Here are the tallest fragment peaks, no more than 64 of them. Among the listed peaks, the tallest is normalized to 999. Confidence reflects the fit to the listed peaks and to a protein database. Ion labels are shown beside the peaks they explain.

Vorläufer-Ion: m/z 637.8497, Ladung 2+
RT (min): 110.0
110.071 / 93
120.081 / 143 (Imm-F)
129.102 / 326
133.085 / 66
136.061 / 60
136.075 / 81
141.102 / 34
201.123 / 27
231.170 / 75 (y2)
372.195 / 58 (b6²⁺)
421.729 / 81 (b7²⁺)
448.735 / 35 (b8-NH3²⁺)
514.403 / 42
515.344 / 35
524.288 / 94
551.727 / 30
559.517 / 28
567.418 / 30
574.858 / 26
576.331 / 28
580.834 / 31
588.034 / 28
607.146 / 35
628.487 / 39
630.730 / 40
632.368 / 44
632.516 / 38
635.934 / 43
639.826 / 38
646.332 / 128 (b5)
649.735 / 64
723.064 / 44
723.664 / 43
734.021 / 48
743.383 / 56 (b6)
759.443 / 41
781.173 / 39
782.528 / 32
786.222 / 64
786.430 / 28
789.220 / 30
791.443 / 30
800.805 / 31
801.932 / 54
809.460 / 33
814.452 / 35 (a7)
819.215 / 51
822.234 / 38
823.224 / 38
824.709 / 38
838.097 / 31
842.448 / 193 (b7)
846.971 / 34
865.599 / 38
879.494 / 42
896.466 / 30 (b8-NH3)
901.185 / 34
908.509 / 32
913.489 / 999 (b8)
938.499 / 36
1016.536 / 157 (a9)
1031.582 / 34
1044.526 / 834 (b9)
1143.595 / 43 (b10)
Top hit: RLFNDPVAMVL, 0.99
Chemical formula: C58H95N15O15S
Share of listed intensity explained: 55%
Protein match: Dol-P-Man:Man(5)GlcNAc(2)-PP-Dol alpha-1,3-mannosyltransferase (ALG3, Q92685)
Position in protein: 171-181
Taxon: Homo sapiens
Observed mass: 1273.685 Da

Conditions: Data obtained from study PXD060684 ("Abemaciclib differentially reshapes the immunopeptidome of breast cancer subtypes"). Taxon: Homo sapiens. Recorded for this sample: strain: CAMA-1; material: cell line; health: breast adenocarcinoma (HR+); treatment: abemaciclib. Enzyme field: none; sample not digested. Mass spectrometer used: LTQ FT.